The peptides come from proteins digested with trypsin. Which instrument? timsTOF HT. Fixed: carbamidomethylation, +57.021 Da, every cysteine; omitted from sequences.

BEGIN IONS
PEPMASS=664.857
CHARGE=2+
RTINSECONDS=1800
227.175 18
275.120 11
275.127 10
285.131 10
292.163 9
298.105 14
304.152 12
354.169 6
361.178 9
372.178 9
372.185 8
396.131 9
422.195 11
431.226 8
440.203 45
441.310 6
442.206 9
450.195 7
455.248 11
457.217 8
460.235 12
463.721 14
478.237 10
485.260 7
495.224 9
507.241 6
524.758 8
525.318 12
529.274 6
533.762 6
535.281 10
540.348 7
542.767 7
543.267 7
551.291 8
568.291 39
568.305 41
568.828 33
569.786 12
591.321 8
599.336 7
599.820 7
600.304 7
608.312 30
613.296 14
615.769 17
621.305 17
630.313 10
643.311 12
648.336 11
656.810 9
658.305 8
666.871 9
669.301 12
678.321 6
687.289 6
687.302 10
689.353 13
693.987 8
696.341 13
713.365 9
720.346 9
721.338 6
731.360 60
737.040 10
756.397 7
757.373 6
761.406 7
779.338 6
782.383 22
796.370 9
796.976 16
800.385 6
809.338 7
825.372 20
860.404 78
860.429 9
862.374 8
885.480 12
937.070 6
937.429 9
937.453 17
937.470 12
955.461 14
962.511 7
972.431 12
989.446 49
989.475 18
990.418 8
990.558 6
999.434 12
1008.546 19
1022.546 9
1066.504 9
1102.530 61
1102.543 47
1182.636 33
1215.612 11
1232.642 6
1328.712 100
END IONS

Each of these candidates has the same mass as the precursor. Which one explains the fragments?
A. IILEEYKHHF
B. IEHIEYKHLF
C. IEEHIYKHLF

Option A. Matches among the b and y ions: 10 for A, 2 for B and 3 for C.

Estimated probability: 99%
What each peak is:
440.203,y3
731.360,y5
860.404,y6
989.446,y7
495.224,y7^2
1102.530,y8
1215.612,y9
608.312,y9^2
227.175,b2
761.406,b6
285.131,y2-H2O
422.195,y6-NH3^2
542.767,y8-H2O^2
1008.546,b8-H2O
372.178,internal-LEE
485.260,internal-ILEE
543.267,y8-H2O^2 isotope